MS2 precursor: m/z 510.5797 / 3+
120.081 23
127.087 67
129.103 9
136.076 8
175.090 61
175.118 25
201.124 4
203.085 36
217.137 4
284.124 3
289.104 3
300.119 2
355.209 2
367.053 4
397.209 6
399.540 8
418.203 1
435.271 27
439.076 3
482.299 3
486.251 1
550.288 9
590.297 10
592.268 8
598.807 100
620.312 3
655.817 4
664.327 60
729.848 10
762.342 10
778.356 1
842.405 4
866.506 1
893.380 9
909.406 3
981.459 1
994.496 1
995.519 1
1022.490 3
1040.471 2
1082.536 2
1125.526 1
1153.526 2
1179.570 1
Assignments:
ion	m/z
y1+	175.12
y3+	435.27
y6+	842.41
y9++	598.81
y9+++	399.54
y10++	664.33
y11++	729.85
b2+	203.09
y8-NH3+	1082.54
y9-NH3+	1179.57
y9-NH3++	590.30
y10-NH3++	655.82
a2+	175.09
internal PTR	355.21
internal MPTR	486.25
internal PTRYED	762.34
imm F	120.08
imm Y	136.08
Match: AMMPTRYEDFLR 99%
Monoisotopic mass: 1528.7167 Da
Mass error: +0.4 ppm
Cleavages seen: 6 of 11
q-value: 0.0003
Organism: Mus musculus
Observed mass: 1528.717 Da

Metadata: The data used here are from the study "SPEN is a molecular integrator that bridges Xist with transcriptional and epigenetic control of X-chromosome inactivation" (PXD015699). The origin of the sample is Mus musculus. The sample: material: nuclear extract; extract: GFP-trap immunoprecipitate. The enzyme used for digestion was trypsin. Data were collected with HCD fragmentation on Q Exactive HF-X.